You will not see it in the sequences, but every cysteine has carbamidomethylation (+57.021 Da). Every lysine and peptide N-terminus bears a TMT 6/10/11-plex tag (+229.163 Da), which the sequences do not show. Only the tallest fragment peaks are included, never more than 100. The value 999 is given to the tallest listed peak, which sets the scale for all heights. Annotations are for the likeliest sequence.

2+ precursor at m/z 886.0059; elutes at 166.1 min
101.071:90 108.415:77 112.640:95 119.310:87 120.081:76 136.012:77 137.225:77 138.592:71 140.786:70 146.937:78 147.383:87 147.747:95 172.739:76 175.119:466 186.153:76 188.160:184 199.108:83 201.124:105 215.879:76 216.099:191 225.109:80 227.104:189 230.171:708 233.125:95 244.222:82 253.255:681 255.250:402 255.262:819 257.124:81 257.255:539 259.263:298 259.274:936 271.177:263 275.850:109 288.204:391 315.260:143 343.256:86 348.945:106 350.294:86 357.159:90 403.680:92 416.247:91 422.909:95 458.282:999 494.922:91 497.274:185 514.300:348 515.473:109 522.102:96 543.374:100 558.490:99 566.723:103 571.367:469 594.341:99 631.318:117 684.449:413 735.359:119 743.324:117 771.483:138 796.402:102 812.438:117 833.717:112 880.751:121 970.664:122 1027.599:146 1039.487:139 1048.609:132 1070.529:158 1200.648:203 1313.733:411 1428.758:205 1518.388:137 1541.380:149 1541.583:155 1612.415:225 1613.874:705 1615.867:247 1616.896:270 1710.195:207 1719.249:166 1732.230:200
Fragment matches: 175.119 -> y1+, 288.204 -> y2+, 514.300 -> y4+, 1200.648 -> y10+, 1313.733 -> y11+, 1428.758 -> y12+, 343.256 -> b1+, 458.282 -> b2+, 571.367 -> b3+, 684.449 -> b4+, 771.483 -> b5+, 1027.599 -> b7+, 271.177 -> y2-NH3+, 497.274 -> y4-NH3+, 1070.529 -> y9-NH3+, 315.260 -> a1+, 543.374 -> a3+, 101.071 -> imm(Q), 230.171 -> tag ion
Likeliest peptide: LDLISQQMVPELR
Confidence in the match: 99%
Modified residues: only the fixed ones
Formula: C75[13C]4H136N19[15N]O23S
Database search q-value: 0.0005
Protein match: V-type H+-transporting ATPase subunit E (MGAL_10B062376, A0A8B6C2G0)
Observed mass: 1769.997 Da

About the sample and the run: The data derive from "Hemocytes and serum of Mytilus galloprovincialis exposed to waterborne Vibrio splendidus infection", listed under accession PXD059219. The material is from Mytilus galloprovincialis. Recorded for this sample: run type: fraction series; material: hemocytes; tmt mix: 5 control and 5 Vibrio splendidus infected pools; fraction: high pH fraction 6. Proteins were digested with trypsin. MS used: LTQ Orbitrap Elite.